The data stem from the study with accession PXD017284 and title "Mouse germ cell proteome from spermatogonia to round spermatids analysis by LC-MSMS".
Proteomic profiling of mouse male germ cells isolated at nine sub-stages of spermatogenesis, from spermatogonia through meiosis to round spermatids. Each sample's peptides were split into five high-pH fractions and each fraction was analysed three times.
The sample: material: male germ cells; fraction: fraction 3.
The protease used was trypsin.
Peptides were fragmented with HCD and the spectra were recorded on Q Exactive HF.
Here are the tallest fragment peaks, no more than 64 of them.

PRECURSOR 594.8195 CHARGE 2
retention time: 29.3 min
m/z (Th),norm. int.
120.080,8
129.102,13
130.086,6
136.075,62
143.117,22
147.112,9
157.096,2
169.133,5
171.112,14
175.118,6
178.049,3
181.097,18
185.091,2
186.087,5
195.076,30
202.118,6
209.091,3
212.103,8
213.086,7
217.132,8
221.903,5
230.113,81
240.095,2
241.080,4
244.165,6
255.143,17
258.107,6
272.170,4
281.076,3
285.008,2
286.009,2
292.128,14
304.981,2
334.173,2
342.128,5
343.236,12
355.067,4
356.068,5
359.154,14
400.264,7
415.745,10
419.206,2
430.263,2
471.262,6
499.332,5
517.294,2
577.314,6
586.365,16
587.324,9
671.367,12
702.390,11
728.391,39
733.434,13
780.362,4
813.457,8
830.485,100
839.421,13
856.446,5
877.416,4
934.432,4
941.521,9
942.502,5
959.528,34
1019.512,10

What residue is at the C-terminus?
It is lysine (K).

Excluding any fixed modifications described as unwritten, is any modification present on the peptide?
No, there is none to report.

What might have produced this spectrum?
TQEPFSVRPK
Conf.: 99%

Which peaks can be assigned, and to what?
147.112 is y1 +K, 244.165 is y2 +P, 400.264 is y3 +R, 499.332 is y4 +V, 586.365 is y5 +S, 733.434 is y6 +F, 830.485 is y7 +P, 415.745 is y7^2, 959.528 is y8 +E, 230.113 is b2 +TQ, 359.154 is b3 +E, 129.102 is y1-H2O, 130.086 is y1-NH3, 813.457 is y7-NH3, 941.521 is y8-H2O, 942.502 is y8-NH3, 471.262 is y8-H2O^2, 212.103 is b2-H2O, 213.086 is b2-NH3, 342.128 is b3-NH3, 202.118 is a2, 240.095 is internal QE-H2O, 258.107 is internal QE, 587.324 is internal PFSVR, 120.080 is Imm-F
Further peaks fit a co-eluting peptide: AVYQGPGSSPVK, charge 2, m/z 595.31; its peaks: 171.112 is b2, 334.173 is b3, 430.263 is y4, 517.294 is y5, 671.367 is y7, 728.391 is y8, 856.446 is y9, 1019.512 is y10